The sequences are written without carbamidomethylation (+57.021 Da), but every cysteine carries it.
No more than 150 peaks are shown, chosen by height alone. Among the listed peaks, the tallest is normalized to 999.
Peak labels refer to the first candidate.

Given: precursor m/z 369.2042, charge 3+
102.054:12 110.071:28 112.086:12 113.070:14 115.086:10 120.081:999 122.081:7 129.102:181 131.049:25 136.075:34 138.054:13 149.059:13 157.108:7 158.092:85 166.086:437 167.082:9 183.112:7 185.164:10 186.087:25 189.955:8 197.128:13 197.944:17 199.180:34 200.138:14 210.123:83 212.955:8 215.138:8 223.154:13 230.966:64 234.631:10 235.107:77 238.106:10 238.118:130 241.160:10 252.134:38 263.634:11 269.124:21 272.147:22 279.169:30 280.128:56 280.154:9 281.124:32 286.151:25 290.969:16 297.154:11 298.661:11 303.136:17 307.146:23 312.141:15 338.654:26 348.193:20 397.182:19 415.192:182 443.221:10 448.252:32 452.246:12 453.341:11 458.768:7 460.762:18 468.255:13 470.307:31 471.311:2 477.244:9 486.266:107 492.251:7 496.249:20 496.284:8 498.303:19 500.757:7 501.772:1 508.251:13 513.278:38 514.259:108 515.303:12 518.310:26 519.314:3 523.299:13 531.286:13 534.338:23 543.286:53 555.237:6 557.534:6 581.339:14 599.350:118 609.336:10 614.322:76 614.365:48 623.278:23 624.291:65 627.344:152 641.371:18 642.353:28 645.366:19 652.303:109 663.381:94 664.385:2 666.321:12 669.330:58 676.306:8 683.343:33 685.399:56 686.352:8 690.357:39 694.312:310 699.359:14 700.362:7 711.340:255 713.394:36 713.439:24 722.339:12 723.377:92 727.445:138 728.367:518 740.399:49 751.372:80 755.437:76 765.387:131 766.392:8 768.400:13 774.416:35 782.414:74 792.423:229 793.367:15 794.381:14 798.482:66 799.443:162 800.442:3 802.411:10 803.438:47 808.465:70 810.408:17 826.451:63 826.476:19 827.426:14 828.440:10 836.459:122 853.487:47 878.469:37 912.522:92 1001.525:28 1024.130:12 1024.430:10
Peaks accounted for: 166.086 -> y1, 279.169 -> y2, 534.338 -> y4, 663.381 -> y5, 792.423 -> y6, 460.762 -> y7++, 496.284 -> y8++, 186.087 -> b2, 443.221 -> b4, 728.367 -> b6, 645.366 -> y5-H2O, 774.416 -> y6-H2O, 452.246 -> y7-NH3++, 297.154 -> b3-NH3, 555.237 -> b5-NH3, 711.340 -> b6-NH3, 810.408 -> b7-NH3, 158.092 -> a2, 397.182 -> int. EER-H2O, 415.192 -> int. EER, 498.303 -> int. ERVL, 514.259 -> int. EERV, 543.286 -> int. KEER, 102.054 -> immonium E, 112.086 -> immonium R-NH3, 120.081 -> immonium F, 664.385 -> y5 13C
Possible sequences:
  NAKEERVLF, very high
Modifications: none; Formula: C49H80N14O15; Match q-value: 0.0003; Protein: Regulatory-associated protein of mTOR (RPTOR, Q8N122); Measured neutral mass: 1104.591 Da

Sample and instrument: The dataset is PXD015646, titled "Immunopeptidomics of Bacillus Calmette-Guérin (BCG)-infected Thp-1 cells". The sample: organism: Homo sapiens infected with Mycobacterium bovis BCG; strain: THP-1; material: macrophage-like cells (PMA-differentiated); treatment: infection with BCG-GFP; extract: HLA class I-bound peptides (W6/32 immunoprecipitation); fraction: pooled odd HPLC fractions. No enzymatic digestion preceded the measurement of these peptides. Acquired on Orbitrap Fusion Lumos.